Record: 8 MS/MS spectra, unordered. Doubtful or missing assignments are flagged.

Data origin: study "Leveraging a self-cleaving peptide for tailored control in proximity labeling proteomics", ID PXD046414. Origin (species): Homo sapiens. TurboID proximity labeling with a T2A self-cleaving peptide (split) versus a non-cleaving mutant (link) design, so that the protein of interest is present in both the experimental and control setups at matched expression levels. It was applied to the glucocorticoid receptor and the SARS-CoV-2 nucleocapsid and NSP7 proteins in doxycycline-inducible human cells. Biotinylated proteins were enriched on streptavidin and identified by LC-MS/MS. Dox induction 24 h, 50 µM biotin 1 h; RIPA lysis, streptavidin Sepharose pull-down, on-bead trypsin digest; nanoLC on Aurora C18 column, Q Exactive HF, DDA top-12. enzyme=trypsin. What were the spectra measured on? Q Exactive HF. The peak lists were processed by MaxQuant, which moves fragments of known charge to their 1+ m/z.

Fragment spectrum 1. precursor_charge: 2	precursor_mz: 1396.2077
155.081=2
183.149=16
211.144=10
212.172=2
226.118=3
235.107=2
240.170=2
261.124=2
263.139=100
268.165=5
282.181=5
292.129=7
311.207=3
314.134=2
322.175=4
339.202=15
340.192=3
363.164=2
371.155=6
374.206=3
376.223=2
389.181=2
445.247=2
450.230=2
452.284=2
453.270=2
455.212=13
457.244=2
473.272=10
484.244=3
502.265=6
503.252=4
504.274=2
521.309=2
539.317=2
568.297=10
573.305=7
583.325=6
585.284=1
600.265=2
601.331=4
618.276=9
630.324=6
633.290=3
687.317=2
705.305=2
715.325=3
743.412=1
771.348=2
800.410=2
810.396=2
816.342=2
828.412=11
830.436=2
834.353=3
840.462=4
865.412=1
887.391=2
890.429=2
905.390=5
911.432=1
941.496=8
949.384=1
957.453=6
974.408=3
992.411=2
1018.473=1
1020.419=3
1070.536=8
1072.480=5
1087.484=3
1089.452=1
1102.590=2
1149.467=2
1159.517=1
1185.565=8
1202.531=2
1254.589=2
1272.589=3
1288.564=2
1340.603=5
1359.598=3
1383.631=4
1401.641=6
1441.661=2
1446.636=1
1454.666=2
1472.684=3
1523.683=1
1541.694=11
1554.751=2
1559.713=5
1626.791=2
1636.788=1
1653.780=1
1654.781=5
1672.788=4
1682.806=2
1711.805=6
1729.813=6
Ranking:
  DPELSLKGTQHIM[+15.9949]QAGQTLHLQC[+71.0371]R, 60%
  PSM[+15.9949]GISPLGNQSVIIETGRAHPDSRR, 15%
The fragments do not clearly separate these candidates.
Peak assignments (first sequence):
y12+ 1472.68
b4+ 455.21
b8+ 840.46
b9+ 941.50
a3+ 314.13

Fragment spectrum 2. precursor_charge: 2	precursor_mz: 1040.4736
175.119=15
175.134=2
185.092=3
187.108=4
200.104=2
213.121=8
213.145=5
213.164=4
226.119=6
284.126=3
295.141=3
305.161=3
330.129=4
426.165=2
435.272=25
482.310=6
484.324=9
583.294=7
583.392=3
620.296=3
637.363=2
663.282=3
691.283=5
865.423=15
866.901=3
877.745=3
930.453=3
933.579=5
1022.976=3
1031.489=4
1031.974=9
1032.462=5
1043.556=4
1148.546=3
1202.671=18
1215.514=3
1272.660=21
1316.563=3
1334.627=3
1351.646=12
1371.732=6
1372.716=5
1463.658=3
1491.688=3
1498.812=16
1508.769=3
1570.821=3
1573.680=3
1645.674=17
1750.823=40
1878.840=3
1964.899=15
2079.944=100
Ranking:
  DVDAQAEGEGSRPSMDLFR, 90%
Mods: none
Chemical formula: C85H134N26O33S
Calculated mass: 2078.9327 Da
From protein: G patch domain-containing protein 1 (GPATCH1, Q9BRR8)
Peak assignments:
y1+ 175.12
y3+ 435.27
y7+ 865.42
y10++ 583.29
y12+ 1351.65
y16+ 1750.82
y18+ 1964.90
b3+ 330.13
b12+ 1215.51
b16+ 1645.67
y2-NH3+ 305.16
y10-NH3+ 1148.55
y12-NH3+ 1334.63
y13-NH3+ 1463.66
y16-H2O++ 866.90
a2+ 187.11
prec-NH3++ 1031.97
prec+ 2079.94

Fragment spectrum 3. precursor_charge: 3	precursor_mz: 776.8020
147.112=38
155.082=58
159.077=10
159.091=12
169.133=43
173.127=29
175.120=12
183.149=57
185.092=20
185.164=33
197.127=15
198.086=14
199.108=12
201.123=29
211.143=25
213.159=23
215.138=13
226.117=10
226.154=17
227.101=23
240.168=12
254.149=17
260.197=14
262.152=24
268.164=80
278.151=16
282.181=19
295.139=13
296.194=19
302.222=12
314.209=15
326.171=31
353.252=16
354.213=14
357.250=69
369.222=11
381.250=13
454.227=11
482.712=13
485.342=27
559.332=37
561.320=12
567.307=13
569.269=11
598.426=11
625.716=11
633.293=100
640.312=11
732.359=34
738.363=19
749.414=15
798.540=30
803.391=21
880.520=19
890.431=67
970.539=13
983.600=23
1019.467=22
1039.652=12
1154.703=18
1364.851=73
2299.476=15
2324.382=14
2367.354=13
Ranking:
  TTGPVGAPGLLPLDQLSLIKPIK, 90%
Mods: none
Chemical formula: C108H186N26O30
Calculated mass: 2327.3828 Da
From protein: Transcriptional-regulating factor 1 (TRERF1, Q96PN7)
Peak assignments:
y1+ 147.11
y2+ 260.20
y3+ 357.25
y4+ 485.34
y5+ 598.43
y7+ 798.54
y10+ 1154.70
y12+ 1364.85
b2-H2O+ 185.09

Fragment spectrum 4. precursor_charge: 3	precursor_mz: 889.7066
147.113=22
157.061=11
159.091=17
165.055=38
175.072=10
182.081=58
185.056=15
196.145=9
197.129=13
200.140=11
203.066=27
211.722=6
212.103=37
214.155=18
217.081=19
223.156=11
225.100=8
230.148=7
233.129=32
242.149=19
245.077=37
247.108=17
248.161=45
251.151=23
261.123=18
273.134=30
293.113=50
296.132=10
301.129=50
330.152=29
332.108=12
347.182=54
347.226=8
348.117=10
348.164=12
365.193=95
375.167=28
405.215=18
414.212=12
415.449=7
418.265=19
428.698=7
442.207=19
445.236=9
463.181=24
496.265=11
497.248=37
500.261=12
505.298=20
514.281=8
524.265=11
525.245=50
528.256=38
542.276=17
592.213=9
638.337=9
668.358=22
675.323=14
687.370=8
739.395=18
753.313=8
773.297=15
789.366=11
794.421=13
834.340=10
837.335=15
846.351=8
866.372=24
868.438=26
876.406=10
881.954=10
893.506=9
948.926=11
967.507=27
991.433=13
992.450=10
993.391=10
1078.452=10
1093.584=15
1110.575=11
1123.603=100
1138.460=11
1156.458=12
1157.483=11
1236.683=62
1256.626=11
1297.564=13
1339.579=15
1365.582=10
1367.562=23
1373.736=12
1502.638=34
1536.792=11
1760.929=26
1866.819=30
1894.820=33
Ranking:
  NLHYFNSDSFASHPNYPYSDEY, 90%
Mods: none
Chemical formula: C122H155N29O40
Calculated mass: 2666.0986 Da
From protein: Aldo-keto reductase family 1 member C3 (AKR1C3, P42330)
Peak assignments:
y1+ 182.08
y6+ 773.30
b3+ 365.19
b4+ 528.26
b5+ 675.32
b6+ 789.37
b7+ 876.41
b8+ 991.43
b9+ 1078.45
b15++ 866.37
b16+ 1894.82
y2-H2O+ 293.11
b3-H2O+ 347.18
b3-NH3+ 348.16
b12-H2O+ 1365.58
b13-H2O+ 1502.64
a2+ 200.14
a4+ 500.26
a16+ 1866.82
internal-SDE 332.11
internal-PNY 375.17
internal-LHY 414.21
internal-PYSD 463.18

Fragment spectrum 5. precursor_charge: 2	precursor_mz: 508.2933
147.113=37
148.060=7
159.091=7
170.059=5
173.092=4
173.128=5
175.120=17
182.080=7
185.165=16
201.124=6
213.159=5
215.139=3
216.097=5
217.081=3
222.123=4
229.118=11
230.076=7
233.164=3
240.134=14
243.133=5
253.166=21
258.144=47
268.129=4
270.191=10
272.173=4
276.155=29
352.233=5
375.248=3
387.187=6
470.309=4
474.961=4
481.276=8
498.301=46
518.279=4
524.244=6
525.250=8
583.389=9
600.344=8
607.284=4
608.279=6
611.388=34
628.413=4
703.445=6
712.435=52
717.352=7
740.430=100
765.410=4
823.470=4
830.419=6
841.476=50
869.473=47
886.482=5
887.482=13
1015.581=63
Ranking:
  LRVELEEK, 98%
Mods: none
Chemical formula: C44H78N12O15
Calculated mass: 1014.5710 Da
From protein: E1A-binding protein p400 (EP400, Q96L91)
Peak assignments:
y1+ 147.11
y2+ 276.16
y4+ 518.28
b2+ 270.19
b4+ 498.30
b5+ 611.39
b6+ 740.43
b7+ 869.47
y2-H2O+ 258.14
y3-H2O+ 387.19
b2-NH3+ 253.17
b3-NH3+ 352.23
b4-NH3+ 481.28
a4+ 470.31
a5+ 583.39
a6+ 712.44
a7+ 841.48
prec+ 1015.58
internal-VE-CO 201.12
internal-EL-CO 215.14
internal-VE 229.12
internal-EL 243.13

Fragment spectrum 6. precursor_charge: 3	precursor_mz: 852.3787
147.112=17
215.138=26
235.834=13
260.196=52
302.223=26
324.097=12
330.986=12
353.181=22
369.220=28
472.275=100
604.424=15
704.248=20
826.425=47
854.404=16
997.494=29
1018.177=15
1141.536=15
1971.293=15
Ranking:
  ELQDGAESNGGGGGGGAGSGGGPGAEPDLK, 60%
Peak assignments:
y1+ 147.11
y2+ 260.20
y4+ 472.28
y8+ 826.43
y11+ 997.49
y13+ 1141.54
b3-H2O+ 353.18
a2+ 215.14

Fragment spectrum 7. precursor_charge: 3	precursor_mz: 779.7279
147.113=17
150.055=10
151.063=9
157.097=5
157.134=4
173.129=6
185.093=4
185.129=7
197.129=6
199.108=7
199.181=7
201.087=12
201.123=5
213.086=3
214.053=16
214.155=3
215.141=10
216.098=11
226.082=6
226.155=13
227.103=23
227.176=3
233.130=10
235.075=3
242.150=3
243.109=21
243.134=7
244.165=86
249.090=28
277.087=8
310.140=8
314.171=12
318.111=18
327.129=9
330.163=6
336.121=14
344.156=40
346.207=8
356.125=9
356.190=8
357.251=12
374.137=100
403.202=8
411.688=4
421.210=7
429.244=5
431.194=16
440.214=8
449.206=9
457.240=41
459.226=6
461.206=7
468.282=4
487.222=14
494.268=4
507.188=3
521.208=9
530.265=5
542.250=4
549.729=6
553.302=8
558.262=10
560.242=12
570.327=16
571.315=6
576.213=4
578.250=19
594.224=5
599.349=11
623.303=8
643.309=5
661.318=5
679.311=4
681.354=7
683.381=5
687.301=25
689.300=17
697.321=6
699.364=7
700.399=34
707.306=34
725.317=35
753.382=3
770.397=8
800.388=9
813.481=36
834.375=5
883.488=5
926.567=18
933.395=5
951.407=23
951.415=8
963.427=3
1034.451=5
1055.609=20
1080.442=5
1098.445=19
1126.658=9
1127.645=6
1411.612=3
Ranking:
  TM[Oxidation]SIEFPEM[Oxidation]LAEIITNQIPK, 99%
Mods: oxidation on M2 and oxidation on M9
Chemical formula: C103H169N23O34S2
Calculated mass: 2336.1644 Da
From protein: Glucocorticoid receptor (NR3C1, P04150)
Peak assignments:
y1+ 147.11
y2+ 244.17
y3+ 357.25
y5+ 599.35
y6+ 700.40
y7+ 813.48
y8+ 926.57
y9+ 1055.61
b2+ 249.09
b3+ 336.12
b4+ 449.21
b5+ 578.25
b6+ 725.32
b8+ 951.42
b9+ 1098.45
b12+ 1411.61
y2-H2O+ 226.16
y4-NH3+ 468.28
b2-CH4SO+ 185.09
b3-H2O+ 318.11
b4-H2O+ 431.19
b5-H2O+ 560.24
b6-CH4SO+ 661.32
b6-H2O+ 707.31
b8-H2O+ 933.40
b9-CH4SO+ 1034.45
b9-H2O+ 1080.44
a4+ 421.21
a6+ 697.32
internal-LAE 314.17
internal-SIE 330.16
internal-TNQ 344.16
internal-PEM[Oxidation]-H2O 356.13
internal-NQI 356.19
internal-PEM[Oxidation] 374.14
internal-ITNQ 457.24
internal-EM[Oxidation]LA 461.21
internal-PEM[Oxidation]L 487.22
internal-FPEM[Oxidation] 521.21
internal-PEM[Oxidation]LA 558.26
internal-PEM[Oxidation]LAE 687.30

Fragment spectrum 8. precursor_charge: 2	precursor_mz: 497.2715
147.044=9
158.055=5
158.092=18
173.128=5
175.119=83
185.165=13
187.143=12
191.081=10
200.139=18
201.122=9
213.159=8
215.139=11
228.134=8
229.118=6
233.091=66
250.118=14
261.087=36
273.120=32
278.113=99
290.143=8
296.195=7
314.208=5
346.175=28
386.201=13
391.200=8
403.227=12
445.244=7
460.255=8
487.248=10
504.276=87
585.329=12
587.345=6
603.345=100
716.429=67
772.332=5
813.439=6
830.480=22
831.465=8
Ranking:
  YNIVTLDR, 99%
Mods: none
Chemical formula: C44H72N12O14
Calculated mass: 992.5291 Da
From protein: Mediator of RNA polymerase II transcription subunit 23 (MED23, Q9ULK4)
Peak assignments:
y1+ 175.12
y2+ 290.14
y3+ 403.23
y4+ 504.28
y5+ 603.35
y6+ 716.43
y7+ 830.48
b2+ 278.11
b3+ 391.20
y1-NH3+ 158.09
y2-NH3+ 273.12
y3-NH3+ 386.20
y4-NH3+ 487.25
y5-H2O+ 585.33
y7-NH3+ 813.44
b2-NH3+ 261.09
a2+ 250.12
internal-VT-CO 173.13
internal-IV-CO 185.17
internal-TL-CO 187.14
internal-NI-CO 200.14
internal-VT 201.12
internal-IV 213.16
internal-TL 215.14
internal-NI 228.13
internal-LD 229.12
internal-IVT-H2O 296.20
internal-IVT 314.21